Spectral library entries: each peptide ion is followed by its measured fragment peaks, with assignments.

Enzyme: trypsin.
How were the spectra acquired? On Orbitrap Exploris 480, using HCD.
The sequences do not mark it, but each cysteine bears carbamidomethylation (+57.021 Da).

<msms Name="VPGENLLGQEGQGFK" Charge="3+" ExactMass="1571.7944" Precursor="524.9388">
<masses>110.071 120.081 129.066 129.102 130.086 136.076 143.118 147.113 157.134 169.061 169.133 171.113 173.128 175.119 185.165 186.087 193.097 197.129 201.123 213.160 215.139 221.092 229.118 240.134 243.134 272.035 281.986 284.124 294.181 351.203 394.038 398.167 441.720 446.261 458.229 483.255 494.224 497.236 511.251 529.299 536.283 555.283 565.299 582.325 593.295 598.304 610.319 624.333 642.383 647.315 648.376 665.325 694.282 706.380 723.403 741.451 745.374 776.354 805.449 818.397 833.378 837.419 850.404 915.449</masses>
<heights>44 83 20 96 33 60 11 58 10 14 13 11 15 29 34 32 21 36 29 14 59 11 23 12 21 29 21 18 13 35 26 30 12 18 40 19 23 61 47 12 61 14 13 54 44 12 100 11 23 15 11 63 14 42 12 23 13 17 28 12 33 14 89 14</heights>
<assignment>"" "imm. F" "" "y1-H2O" "y1-NH3" "" "int. LG-CO" "y1" "" "" "a2" "int. LG" "" "" "" "int. GQ" "" "b2" "" "" "" "" "" "y4²⁺" "" "" "" "int. PGE" "y2" "y3" "" "int. PGEN" "" "" "" "" "" "b5" "int. PGENL" "" "y5" "" "" "a6" "b6-NH3" "" "b6" "int. PGENLL" "" "y6-H2O" "" "y6" "" "b7-NH3" "b7" "" "" "y7-NH3" "" "" "y8-NH3" "" "y8" ""</assignment>
</msms>
How sure: 99%

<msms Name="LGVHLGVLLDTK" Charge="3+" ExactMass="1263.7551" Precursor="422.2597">
<masses>110.071 120.081 129.102 130.086 147.113 155.118 171.113 173.128 183.113 185.165 186.123 199.181 200.139 201.123 204.134 213.160 223.155 227.175 228.134 230.150 243.134 248.161 251.151 260.197 270.181 275.179 276.145 294.157 296.197 314.208 317.218 324.713 341.217 353.217 356.218 359.239 363.187 371.228 379.245 389.239 399.296 404.744 407.240 409.281 427.291 430.302 464.261 476.272 498.297 502.323 517.334 520.325 563.330 577.344 589.355 615.407 630.418 648.419 676.414 738.474 743.500 745.443 789.500 858.531</masses>
<heights>10 4 17 7 18 3 3 3 6 100 4 12 25 11 26 29 3 8 5 3 4 16 4 12 2 2 3 8 23 17 32 2 3 4 6 2 6 8 3 4 4 4 6 3 5 10 3 6 6 14 33 2 3 5 4 19 83 2 8 3 11 10 2 5</heights>
<assignment>"imm. H" "" "y1-H2O" "y1-NH3" "y1" "" "b2" "" "" "" "" "" "" "" "" "" "" "" "" "y2-H2O" "" "y2" "" "" "b3" "" "" "" "" "" "" "" "" "" "" "" "y3" "" "a4" "" "" "" "b4" "" "" "" "" "y4" "y9²⁺" "" "" "b5" "" "b6" "y5" "" "" "a7" "b7" "" "" "y7" "b8" "y8"</assignment>
</msms>
How sure: 99%

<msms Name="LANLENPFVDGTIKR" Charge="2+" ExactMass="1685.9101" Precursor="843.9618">
<masses>110.071 114.734 120.081 129.102 136.076 147.113 157.133 175.119 183.113 185.128 186.087 200.139 215.139 228.135 233.129 243.134 244.093 249.099 254.150 261.124 299.172 303.215 338.183 341.218 357.177 383.193 384.261 411.187 412.256 428.215 471.220 477.198 496.277 513.305 516.795 524.273 541.298 573.817 574.367 610.320 638.314 655.341 689.395 751.901 752.403 770.330 788.464 835.454 883.415 935.531 982.485 1014.577 1015.564 1032.583 1097.509 1129.604 1146.626 1198.558 1257.657 1258.651 1275.669 1286.643 1388.753 1458.674</masses>
<heights>5 4 5 9 5 4 7 15 4 13 5 12 3 18 6 5 3 3 4 4 47 3 7 4 11 4 11 4 8 7 3 4 4 3 7 4 7 5 35 3 5 5 18 4 4 5 10 4 7 10 4 3 4 100 4 7 52 8 5 6 31 3 6 4</heights>
<assignment>"" "" "imm. F" "" "" "" "a2" "y1" "" "b2" "int. AN" "int. NL-CO" "int. TI" "int. NL" "" "int. LE" "int. EN" "" "" "" "b3" "y2" "" "" "int. NLE" "" "a4" "" "b4" "int. ANLE" "int. NLEN" "" "" "a5" "y9²⁺" "b5-NH3" "b5" "y10²⁺" "y5" "" "b6-NH3" "b6" "y6" "y13²⁺" "y13²⁺ isotope" "" "y7" "precursor-NH3²⁺" "" "y8" "" "y9-H2O" "y9-NH3" "y9" "" "y10-NH3" "y10" "" "y11-H2O" "y11-NH3" "y11" "" "y12" ""</assignment>
</msms>
How sure: 99%